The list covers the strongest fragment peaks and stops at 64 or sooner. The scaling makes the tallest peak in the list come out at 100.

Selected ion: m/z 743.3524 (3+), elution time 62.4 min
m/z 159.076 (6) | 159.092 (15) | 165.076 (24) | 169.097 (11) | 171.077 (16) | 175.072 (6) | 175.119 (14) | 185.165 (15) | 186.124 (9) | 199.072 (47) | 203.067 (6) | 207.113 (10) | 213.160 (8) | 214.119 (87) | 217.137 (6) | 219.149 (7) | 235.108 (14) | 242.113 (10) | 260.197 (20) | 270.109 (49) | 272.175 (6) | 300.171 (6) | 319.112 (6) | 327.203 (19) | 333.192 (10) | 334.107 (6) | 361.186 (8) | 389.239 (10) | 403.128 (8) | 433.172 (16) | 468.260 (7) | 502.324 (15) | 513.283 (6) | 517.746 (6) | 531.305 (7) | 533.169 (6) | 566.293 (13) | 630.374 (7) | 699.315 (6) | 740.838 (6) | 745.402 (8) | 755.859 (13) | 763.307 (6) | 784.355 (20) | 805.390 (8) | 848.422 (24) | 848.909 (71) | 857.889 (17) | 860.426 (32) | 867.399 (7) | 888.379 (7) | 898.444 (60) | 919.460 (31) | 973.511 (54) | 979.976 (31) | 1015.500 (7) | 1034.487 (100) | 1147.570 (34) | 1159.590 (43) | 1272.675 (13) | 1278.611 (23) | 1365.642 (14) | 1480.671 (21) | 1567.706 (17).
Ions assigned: [(848.909, "y14++"), (898.444, "y15++"), (270.109, "b3"), (199.072, "b2"), (979.976, "y16++"), (171.077, "a2"), (433.172, "b4"), (159.092, "imm. W"), (175.119, "y1"), (566.293, "y4"), (755.859, "y12++"), (242.113, "a3"), (805.390, "y13++"), (1015.500, "y17++"), (867.399, "y6"), (699.315, "y11++")]
Ranking:
1. (+26)-DGAYVSVIAGMRDWDEYVR, 0.75
2. none of these, 0.25
Measured neutral mass: 2227.035 Da

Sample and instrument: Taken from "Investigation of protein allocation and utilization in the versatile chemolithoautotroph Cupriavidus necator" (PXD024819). Taxon: Cupriavidus necator H16. The sample: strain: H16 (DSM 428); genome: GCA_000009285.2; material: whole cells; setting: chemostat steady state; medium: minimal medium, ammonium limitation (fructose carbon source); dilution rate: 0.20 per hour. The protease here was trypsin. Fragment spectra were generated by HCD and measured on Q Exactive HF.